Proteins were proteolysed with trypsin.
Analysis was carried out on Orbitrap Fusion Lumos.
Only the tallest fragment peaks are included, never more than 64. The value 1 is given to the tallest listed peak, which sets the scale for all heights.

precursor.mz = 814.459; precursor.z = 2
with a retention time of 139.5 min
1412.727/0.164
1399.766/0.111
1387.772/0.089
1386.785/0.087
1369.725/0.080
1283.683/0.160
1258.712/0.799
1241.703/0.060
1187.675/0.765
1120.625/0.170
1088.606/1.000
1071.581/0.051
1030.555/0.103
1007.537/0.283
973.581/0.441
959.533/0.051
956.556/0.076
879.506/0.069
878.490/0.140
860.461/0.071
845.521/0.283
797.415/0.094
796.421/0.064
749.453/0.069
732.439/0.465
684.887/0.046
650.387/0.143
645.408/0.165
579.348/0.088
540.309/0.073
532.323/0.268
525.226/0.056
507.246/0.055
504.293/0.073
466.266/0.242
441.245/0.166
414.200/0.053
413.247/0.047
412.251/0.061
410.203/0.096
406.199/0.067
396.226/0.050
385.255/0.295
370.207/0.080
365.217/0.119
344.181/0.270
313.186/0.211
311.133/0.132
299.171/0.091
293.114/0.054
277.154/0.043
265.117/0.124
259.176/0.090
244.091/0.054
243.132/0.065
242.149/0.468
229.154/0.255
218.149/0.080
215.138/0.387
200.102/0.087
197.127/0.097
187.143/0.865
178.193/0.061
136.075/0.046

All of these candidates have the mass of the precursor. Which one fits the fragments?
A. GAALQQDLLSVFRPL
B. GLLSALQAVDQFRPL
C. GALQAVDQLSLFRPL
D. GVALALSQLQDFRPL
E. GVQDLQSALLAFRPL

Selected: C, GALQAVDQLSLFRPL. Series b and y, matched ions: 9 for A, 4 for B, 15 for C, 5 for D and 4 for E.

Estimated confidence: 99%
Assignments:
1088.61  y9+
1258.71  y11+
1187.68  y10+
242.15  b3+
732.44  y6+
973.58  y8+
385.26  y3+
845.52  y7+
532.32  y4+
229.15  y2+
313.19  int(ALQ)
441.25  b5+
645.41  y5+
1399.77  b13+
299.17  int(QAV)
200.10  int(QA)
370.21  b4+
956.56  y8-NH3+
504.29  int(SLFR)
540.31  b6+
412.25  int(LQAV)
244.09  int(DQ)
414.20  int(QAVD)
1071.58  y9-NH3+
413.25  a5+
684.89  y12-H2O++